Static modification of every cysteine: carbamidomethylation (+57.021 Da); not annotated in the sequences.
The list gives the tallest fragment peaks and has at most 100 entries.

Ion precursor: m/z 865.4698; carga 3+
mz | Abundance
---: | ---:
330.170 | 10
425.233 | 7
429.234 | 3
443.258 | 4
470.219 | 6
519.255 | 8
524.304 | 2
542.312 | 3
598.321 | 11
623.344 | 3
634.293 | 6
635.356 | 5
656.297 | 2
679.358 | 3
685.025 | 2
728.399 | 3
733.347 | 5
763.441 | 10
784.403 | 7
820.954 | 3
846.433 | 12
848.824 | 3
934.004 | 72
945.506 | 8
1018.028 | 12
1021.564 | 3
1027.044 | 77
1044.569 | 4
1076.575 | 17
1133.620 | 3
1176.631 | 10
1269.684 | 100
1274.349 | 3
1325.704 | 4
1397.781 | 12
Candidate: LESLVWPEDKKPQVVLVDQSER (confidence 99%)
Modified residues: none | Bonds covered: 14 of 21 | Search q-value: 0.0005 | Stretches of unproven order: L1-E2, P7-E8, P12-Q13, V17-D18, Q19-R22
Fragment annotation: {"b_3+": 330.170, "int. ESLV": 429.234, "y_4+": 519.255, "b_5-H2O+": 524.304, "b_5+": 542.312, "int. PEDKK": 598.321, "b_6+": 728.399, "y_6+": 733.347, "y_13++": 763.441, "y_14++": 820.954, "y_7+": 846.433, "y_16++": 934.004, "y_8+": 945.506, "y_17-H2O++": 1018.028, "y_17++": 1027.044, "y_9+": 1044.569, "y_18++": 1076.575, "y_20++": 1176.631, "y_11+": 1269.684, "b_11+": 1325.704, "y_12+": 1397.781}

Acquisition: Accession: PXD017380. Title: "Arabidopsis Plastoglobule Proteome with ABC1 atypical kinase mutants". The material is from Arabidopsis thaliana. The sample: strain: Col-0; time: 2.5 weeks growth; medium: soil, 16 hour photoperiod. The protease here was trypsin. MS used: Q Exactive.